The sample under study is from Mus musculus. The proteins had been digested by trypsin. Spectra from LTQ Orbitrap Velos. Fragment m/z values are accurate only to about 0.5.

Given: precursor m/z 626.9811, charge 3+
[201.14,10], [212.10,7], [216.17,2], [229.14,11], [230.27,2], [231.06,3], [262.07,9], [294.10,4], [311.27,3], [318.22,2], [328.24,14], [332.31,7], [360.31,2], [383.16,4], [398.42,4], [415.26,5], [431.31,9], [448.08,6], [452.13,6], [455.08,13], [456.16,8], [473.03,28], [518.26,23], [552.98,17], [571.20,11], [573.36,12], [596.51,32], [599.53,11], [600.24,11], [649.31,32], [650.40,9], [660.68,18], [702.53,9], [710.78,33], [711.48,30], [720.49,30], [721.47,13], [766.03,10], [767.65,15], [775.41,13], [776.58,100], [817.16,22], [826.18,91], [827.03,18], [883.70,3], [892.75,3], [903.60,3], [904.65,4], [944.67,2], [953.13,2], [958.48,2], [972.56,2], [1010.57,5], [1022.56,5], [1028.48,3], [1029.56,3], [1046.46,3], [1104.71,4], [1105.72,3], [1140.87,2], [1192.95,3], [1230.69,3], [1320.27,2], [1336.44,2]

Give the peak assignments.
y(3) +GQK at 332.31, y(4) +V at 431.31, y(4) 2+ at 216.17, y(5) +S at 518.26, y(6) +M at 649.31, y(7) +A at 720.49, y(11) at 1104.71, y(11) 2+ at 552.98, y(12) 2+ +S at 596.51, y(13) 2+ +Q at 660.68, y(14) 2+ +T at 710.78, y(15) 2+ +M at 776.58, y(16) 2+ +V at 826.18, b(2) +DI at 229.14, b(3) +V at 328.24, b(7) at 775.41, b(10) +PSS at 1046.46, b(12) +LA at 1230.69, y(15)-H2O 2+ at 767.65, y(16)-H2O 2+ at 817.16, b(10)-H2O at 1028.48, a(2) at 201.14, y(6) isotope at 650.40, y(7) isotope at 721.47, y(11) isotope at 1105.72

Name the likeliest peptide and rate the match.
1. DIVMTQSPSSLAMSVGQK: 0.99

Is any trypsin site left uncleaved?
No missed cleavages.